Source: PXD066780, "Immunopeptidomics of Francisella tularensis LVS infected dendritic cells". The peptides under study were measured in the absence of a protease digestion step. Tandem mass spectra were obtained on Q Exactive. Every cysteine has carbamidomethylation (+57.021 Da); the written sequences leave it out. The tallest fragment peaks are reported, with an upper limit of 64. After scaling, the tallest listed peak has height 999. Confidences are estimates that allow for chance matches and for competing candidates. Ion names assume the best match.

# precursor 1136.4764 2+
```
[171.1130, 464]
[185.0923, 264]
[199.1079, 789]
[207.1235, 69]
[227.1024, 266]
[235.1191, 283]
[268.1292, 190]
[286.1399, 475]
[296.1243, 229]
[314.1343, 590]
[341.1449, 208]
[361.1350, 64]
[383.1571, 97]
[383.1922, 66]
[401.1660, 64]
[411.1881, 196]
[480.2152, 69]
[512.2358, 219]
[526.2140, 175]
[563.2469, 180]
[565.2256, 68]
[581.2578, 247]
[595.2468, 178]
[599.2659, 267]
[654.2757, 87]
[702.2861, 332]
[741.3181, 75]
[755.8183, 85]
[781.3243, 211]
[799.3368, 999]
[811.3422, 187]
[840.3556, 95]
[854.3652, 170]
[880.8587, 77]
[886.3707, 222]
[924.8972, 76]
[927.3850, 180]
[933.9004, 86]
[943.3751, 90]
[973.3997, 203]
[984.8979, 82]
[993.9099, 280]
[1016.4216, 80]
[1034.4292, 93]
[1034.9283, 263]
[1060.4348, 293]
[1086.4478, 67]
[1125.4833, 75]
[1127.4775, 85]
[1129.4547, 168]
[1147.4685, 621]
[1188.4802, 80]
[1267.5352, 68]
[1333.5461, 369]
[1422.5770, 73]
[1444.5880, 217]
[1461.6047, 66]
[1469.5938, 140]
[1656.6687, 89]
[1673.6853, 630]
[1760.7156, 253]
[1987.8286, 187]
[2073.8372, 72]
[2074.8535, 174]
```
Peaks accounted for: y5 at 565.2256, y6 at 702.2861, y7 at 799.3368, y8 at 886.3707, y9 at 973.3997, y10 at 1060.4348, y11 at 1147.4685, y12 at 1333.5461, y13 at 1461.6047, y15 at 1673.6853, y16 at 1760.7156, y16 2+ at 880.8587, y18 2+ at 993.9099, y19 at 2073.8372, b2 at 199.1079, b3 at 286.1399, b4 at 383.1922, b5 at 512.2358, b6 at 599.2659, b8 at 811.3422, b10 at 1125.4833, b16 2+ at 854.3652, b20 2+ at 1034.4292, y7-H2O at 781.3243, y11-H2O at 1129.4547, y13-NH3 at 1444.5880, y15-NH3 at 1656.6687, y18-H2O 2+ at 984.8979, b3-H2O at 268.1292, b6-H2O at 581.2578, a2 at 171.1130, prec-H2O 2+ at 1127.4775, internal PS at 185.0923, internal PH-CO at 207.1235, internal PE at 227.1024, internal PH at 235.1191, internal SPE-H2O at 296.1243, internal SPE at 314.1343, internal PDQ at 341.1449, internal SASD at 361.1350, internal SPES at 401.1660, internal PSPE at 411.1881, internal PESPD at 526.2140, internal PHSASD at 595.2468, internal PESPDQ at 654.2757, y19 13C at 2074.8535
Sequence: TPSPESPDQWSSSSPHSASDW
Confidence in the match: near certain
Modified residues: none | Calculated monoisotopic mass: 2270.9352 Da | Share of listed intensity explained: 85% | Cleavages seen: 15 of 20 | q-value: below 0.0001